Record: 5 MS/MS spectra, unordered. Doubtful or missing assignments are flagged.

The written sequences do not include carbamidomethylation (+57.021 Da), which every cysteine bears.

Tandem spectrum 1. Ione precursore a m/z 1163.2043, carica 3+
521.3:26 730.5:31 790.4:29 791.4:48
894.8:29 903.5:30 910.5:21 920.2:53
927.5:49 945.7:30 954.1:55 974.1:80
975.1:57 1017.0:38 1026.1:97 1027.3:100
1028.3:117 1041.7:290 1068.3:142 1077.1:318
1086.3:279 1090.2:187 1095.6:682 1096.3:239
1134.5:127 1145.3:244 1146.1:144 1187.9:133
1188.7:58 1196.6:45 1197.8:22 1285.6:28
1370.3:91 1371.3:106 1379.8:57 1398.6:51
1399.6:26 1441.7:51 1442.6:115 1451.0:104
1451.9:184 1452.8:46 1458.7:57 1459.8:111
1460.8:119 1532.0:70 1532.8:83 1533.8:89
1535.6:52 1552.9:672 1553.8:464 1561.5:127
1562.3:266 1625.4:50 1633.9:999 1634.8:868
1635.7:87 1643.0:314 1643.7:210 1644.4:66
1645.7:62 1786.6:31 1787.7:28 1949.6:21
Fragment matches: no ion series assigned
Leading candidate: not identified
Observed mass: 3486.591 Da

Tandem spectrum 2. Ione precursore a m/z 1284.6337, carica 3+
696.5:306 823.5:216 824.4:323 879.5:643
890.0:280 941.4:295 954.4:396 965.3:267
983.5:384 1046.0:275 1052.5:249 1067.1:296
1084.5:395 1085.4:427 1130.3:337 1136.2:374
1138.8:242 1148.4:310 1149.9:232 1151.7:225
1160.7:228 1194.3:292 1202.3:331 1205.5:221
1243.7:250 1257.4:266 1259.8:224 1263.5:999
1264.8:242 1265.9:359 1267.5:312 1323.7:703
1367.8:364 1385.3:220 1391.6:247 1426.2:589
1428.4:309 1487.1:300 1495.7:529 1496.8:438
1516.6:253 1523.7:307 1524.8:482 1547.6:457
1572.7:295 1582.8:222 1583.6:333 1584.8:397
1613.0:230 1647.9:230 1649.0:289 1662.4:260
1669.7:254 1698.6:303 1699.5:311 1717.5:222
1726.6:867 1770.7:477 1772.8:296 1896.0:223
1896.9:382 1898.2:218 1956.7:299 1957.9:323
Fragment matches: 823.5 = y8; 983.5 = y9; 1084.5 = y10; 1495.7 = y14; 1582.8 = y15; 1669.7 = y16; 1770.7 = y17; 1202.3 = y35 3+; 1160.7 = b11; 1323.7 = b12; 1523.7 = b14; 1896.0 = b18; 1572.7 = b30 2+; 1391.6 = y13-NH3; 1426.2 = b28-H2O 2+; 1613.0 = b31-H2O 2+; 1496.8 = y14 13C
Leading candidate: TFPSVRQSSGLYSLSSVVSVTSSSQPVTCNVAHPATN - 0.90
Precursor mass error: -0.1 ppm; Bonds covered: 13 of 36; Observed mass: 3850.879 Da; Specificity: one end was not made by the enzyme

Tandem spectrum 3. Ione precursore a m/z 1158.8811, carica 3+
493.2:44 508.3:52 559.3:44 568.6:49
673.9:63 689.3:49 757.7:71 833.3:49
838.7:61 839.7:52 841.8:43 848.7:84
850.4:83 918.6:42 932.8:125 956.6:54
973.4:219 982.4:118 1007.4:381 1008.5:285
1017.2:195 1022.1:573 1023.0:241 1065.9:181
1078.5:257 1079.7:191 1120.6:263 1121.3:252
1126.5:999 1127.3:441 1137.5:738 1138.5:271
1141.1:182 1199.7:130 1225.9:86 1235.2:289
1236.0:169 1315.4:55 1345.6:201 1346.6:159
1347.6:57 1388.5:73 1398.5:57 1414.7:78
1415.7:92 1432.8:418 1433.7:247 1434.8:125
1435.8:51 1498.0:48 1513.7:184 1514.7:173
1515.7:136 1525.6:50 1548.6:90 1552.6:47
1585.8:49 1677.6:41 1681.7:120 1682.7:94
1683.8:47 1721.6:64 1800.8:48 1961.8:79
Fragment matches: 493.2 = y5; 1007.4 = y11; 1078.5 = y12; 1345.6 = y15; 1513.7 = y17; 1681.7 = y19; 973.4 = y21 2+; 1022.1 = y22 2+; 1137.5 = b11; 1432.8 = b14; 1065.9 = b21 2+; 1414.7 = b14-H2O; 1415.7 = b14-NH3; 848.7 = b17-H3PO4 2+; 1120.6 = b11-NH3 or y25-H3PO4 2+; 1126.5 = p-H3PO4 3+; 1079.7 = y12 13C; 1138.5 = b11 13C; 1346.6 = y15 13C; 1433.7 = b14 13C; 1514.7 = y17 13C; 1682.7 = y19 13C
Leading candidate: VPGQGLENRGEPPTPPS[Phospho]PAPAPAVAPGGSSESSSGR - 0.90
Precursor mass error: +0.1 ppm; Bonds covered: 9 of 35; Protein: Protein capicua homolog (CIC, Q96RK0); Protein positions: 2187-2222; Observed mass: 3473.621 Da

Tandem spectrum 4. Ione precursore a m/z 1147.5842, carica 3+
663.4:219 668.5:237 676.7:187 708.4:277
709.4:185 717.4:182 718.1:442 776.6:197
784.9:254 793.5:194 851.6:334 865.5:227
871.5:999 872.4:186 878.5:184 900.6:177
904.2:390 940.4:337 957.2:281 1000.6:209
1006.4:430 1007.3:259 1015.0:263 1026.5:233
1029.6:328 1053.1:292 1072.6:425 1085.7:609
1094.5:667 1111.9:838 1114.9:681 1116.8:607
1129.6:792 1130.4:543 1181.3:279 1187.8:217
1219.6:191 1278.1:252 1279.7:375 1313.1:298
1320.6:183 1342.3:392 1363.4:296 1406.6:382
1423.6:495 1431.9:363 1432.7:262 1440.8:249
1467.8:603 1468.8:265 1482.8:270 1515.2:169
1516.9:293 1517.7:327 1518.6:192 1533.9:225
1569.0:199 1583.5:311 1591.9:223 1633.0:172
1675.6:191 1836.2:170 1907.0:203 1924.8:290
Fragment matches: 718.1 = y8; 1924.8 = b19; 1116.8 = b22 2+; 1313.1 = b26 2+; 1907.0 = b19-H2O
Leading candidate: MSWLFGINKGPKGEGAGPPPPLPPAQPGAEGGGDR at M+1 - 0.30 / DDDFERISELGAGNGGVVTKVQHRPSGLIM[Oxidation]AR - 0.10
Observed mass: 3439.731 Da (M+1 peak)

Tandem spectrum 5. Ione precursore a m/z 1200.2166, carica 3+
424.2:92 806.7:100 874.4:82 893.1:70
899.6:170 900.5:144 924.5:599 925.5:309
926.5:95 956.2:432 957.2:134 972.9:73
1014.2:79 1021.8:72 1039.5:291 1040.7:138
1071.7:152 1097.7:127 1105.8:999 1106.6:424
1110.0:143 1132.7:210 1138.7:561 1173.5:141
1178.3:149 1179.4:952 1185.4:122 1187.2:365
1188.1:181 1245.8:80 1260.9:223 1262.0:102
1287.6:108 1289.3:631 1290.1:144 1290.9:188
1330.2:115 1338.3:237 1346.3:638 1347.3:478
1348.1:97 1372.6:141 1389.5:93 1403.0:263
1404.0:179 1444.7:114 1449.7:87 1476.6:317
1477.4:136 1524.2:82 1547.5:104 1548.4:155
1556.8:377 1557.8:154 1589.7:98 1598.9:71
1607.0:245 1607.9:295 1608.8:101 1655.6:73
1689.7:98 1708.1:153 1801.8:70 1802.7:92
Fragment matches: 424.2 = y3; 924.5 = y8; 1039.5 = y9; 806.7 = y13 2+; 899.6 = y15 2+; 956.2 = y16 2+; 1105.8 = y19 2+; 1187.2 = y20 2+; 1260.9 = y21 2+; 1289.3 = y22 2+; 1346.3 = y23 2+; 1403.0 = y24 2+; 1476.6 = y25 2+; 1607.0 = y27 2+; 1071.7 = y27 3+; 1138.7 = y29 3+; 1389.5 = b12; 1801.8 = b16; 1338.3 = b23 2+; 1372.6 = b12-NH3; 925.5 = y8 13C; 1040.7 = y9 13C; 1802.7 = b16 13C
Leading candidate: SVSLTCM[Oxidation]INGFYPSDISVEWEKN[Deamidated]GKAEDNYK - 0.85 / SVSLTCM[Oxidation]INGFYPSDISVEWEKNGKAEDN[Deamidated]YK - 0.05
Precursor mass error: +0.0 ppm; Bonds covered: 15 of 30; Observed mass: 3597.628 Da

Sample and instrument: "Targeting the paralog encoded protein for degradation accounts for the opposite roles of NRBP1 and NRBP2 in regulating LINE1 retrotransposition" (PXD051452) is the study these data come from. Source organism: Homo sapiens. Digestion of the proteins employed trypsin. Fragments were measured at unit resolution, so match them within 0.5 m/z.